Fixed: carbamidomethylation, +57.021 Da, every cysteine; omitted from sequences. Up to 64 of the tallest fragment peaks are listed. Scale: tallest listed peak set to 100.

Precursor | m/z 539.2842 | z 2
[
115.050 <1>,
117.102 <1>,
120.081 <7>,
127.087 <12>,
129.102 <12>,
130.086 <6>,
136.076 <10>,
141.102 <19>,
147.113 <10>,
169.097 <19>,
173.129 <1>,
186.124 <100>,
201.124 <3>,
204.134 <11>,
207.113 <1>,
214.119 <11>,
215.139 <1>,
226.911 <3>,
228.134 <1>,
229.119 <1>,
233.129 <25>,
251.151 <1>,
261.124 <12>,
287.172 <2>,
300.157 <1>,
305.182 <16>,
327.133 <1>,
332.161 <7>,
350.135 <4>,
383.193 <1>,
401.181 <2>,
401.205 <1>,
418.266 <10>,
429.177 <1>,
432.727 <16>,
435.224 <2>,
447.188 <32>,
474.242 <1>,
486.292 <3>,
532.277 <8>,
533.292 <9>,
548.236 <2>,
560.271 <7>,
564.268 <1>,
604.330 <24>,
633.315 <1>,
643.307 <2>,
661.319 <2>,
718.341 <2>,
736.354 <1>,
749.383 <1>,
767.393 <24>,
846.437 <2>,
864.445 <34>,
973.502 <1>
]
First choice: NVPYADITGK
Confidence: 99%
Alternatives: none in contention
Modifications: none | Molecular formula: C48H76N12O16 | Monoisotopic mass: 1076.5502 Da | Precursor error: +3.4 ppm | Explained intensity: 80% | Cleavages seen: 8 of 9 | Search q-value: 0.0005 | Precursor neutral mass: 1076.554 Da
Peak identities:
129.102 y1-H2O
130.086 y1-NH3
136.076 imm(Y)
147.113 y1
186.124 a2
201.124 internal DI-CO
204.134 y2
214.119 b2
215.139 internal IT
229.119 internal DI
233.129 internal PY-CO
261.124 internal PY
287.172 y3-H2O
300.157 internal ADI
305.182 y3
332.161 internal PYA
350.135 internal YAD
401.205 internal ADIT
418.266 y4
432.727 y8++
447.188 internal PYAD
533.292 y5
560.271 internal PYADI
604.330 y6
661.319 internal PYADIT
749.383 y7-H2O
767.393 y7
846.437 y8-H2O
864.445 y8

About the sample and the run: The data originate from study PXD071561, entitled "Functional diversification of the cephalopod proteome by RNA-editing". Origin (species): Doryteuthis pealeii. Multi-protease digestion; acetyl-lysine, ADP-ribosylation remnant (snake venom phosphodiesterase) and ubiquitin remnant enrichments with matching abundance runs; LC-MS/MS on an Orbitrap Exploris 480. Protein cleavage by trypsin. Precursors were fragmented using HCD; instrument: Orbitrap Exploris 480.